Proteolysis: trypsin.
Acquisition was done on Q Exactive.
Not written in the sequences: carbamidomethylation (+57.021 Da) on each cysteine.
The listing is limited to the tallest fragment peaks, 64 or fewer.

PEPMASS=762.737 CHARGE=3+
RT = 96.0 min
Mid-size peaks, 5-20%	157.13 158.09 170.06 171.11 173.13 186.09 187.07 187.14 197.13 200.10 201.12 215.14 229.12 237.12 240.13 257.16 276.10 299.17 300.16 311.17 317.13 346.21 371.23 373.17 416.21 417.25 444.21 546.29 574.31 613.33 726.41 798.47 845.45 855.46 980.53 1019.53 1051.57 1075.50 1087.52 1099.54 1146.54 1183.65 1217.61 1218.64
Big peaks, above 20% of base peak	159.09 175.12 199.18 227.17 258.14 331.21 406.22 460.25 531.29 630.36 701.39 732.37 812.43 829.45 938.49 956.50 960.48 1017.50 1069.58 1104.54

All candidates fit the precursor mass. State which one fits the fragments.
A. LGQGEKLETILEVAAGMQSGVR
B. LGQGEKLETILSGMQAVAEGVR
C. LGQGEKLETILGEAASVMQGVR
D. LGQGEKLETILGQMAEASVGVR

It is B, LGQGEKLETILSGMQAVAEGVR. In terms of matched b and y ions, the counts are 10 for A, 17 for B, 10 for C and 10 for D.

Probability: 99%
Peak assignments: [(158.09, "y1-NH3+"), (171.11, "b2+"), (173.13, "internal-LS-CO"), (175.12, "y1+"), (186.09, "internal-GQ"), (187.07, "internal-GE"), (187.14, "internal-TI-CO"), (197.13, "internal-TI-H2O"), (199.18, "internal-IL-CO"), (200.10, "internal-QA"), (201.12, "internal-LS"), (215.14, "internal-TI"), (227.17, "internal-IL"), (240.13, "internal-EK-H2O"), (257.16, "y2-NH3+"), (258.14, "internal-EK"), (276.10, "internal-SGM"), (299.17, "b3+"), (300.16, "internal-VAE"), (317.13, "internal-GMQ"), (331.21, "y3+"), (371.23, "internal-EKL"), (406.22, "y8-H2O++"), (460.25, "y4+"), (531.29, "y5+"), (613.33, "b6+"), (630.36, "y6+"), (701.39, "y7+"), (726.41, "b7+"), (812.43, "y8-NH3+"), (829.45, "y8+"), (855.46, "b8+"), (938.49, "b9-H2O+"), (956.50, "b9+"), (960.48, "y9+"), (1017.50, "y10+"), (1051.57, "b10-H2O+"), (1069.58, "b10+"), (1087.52, "y11-NH3+"), (1104.54, "y11+")]